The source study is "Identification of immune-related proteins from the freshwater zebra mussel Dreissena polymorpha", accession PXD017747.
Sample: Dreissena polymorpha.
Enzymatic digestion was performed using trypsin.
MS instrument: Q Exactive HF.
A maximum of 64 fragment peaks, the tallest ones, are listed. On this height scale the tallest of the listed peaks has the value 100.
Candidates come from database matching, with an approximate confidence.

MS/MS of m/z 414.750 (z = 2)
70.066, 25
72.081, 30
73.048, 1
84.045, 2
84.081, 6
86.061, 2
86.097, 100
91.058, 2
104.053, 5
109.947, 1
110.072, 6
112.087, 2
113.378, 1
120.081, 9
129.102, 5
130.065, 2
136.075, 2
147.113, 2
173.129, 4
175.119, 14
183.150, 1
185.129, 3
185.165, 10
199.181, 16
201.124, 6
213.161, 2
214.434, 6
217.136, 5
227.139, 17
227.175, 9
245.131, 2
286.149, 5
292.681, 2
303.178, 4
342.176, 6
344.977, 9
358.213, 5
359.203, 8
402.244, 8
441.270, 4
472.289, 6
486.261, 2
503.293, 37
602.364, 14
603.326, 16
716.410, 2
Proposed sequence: (ac)-ALVTVQR (confidence 0.99)
Mods: acetylation on the N-terminus | Molecular formula: C36H65N11O11 | Calculated monoisotopic mass: 827.4865 Da | Cleavages seen: 5 of 6 | From protein: Uncharacterized protein (DPMN_001666, A0A9D4MIT6) | Residues: 2-8 | Protein's organism: Dreissena polymorpha | Neutral mass: 827.485 Da | Order taken from the database: A1-L2
Peak labels:
imm V: 72.08
imm Q-NH3: 84.05
a1: 86.06
imm L/I: 86.10
imm R-NH3: 112.09
int. VT-CO: 173.13
y1: 175.12
int. LV-CO: 185.17
int. VT: 201.12
int. LV: 213.16
b2: 227.14
y2-NH3: 286.15
y5-H2O^2+: 292.68
y2: 303.18
y3: 402.24
y4: 503.29
y5: 602.36